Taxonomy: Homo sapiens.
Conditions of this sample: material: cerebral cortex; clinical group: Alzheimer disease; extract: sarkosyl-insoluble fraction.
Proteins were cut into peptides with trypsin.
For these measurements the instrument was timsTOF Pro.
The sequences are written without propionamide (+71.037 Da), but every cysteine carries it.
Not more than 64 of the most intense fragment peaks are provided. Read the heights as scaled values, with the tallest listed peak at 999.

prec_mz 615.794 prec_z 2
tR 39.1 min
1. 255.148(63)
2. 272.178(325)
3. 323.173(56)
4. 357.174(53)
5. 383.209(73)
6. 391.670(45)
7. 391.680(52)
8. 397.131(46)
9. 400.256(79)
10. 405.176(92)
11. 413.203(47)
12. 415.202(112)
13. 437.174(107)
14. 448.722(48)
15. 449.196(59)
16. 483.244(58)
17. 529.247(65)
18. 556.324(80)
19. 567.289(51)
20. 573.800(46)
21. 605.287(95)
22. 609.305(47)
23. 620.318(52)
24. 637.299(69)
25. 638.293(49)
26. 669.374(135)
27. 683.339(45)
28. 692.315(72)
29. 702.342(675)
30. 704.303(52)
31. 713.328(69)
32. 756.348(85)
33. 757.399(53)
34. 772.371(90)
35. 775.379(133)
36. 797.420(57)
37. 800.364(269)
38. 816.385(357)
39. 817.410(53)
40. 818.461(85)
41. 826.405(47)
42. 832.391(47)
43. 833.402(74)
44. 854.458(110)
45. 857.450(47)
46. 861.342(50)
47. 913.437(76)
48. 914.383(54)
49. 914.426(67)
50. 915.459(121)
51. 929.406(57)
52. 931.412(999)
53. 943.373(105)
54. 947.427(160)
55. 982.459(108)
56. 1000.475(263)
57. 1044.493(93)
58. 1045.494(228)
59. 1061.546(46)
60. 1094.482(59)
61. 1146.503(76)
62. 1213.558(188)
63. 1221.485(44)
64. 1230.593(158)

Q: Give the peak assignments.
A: 931.412 -> y8, 702.342 -> y6, 816.385 -> y7, 272.178 -> a2, 415.202 -> b3, 605.287 -> y5, 1044.493 -> y9, 405.176 -> y3, 529.247 -> b4, 914.383 -> y8-NH3, 413.203 -> int. PTVD, 826.405 -> b7

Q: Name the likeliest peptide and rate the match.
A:
1. WIDNPTVDDR (0.99)

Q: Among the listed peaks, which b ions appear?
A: b3, b4 and b7.

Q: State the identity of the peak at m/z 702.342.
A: Ion: y6. m/z: 702.342. Corresponds to the last 6 residues (PTVDDR), charge 1+.

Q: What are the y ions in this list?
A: y3, y5, y6, y7, y8 and y9.

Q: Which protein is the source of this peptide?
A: Vinculin (VCL, P18206), residues 503 to 512.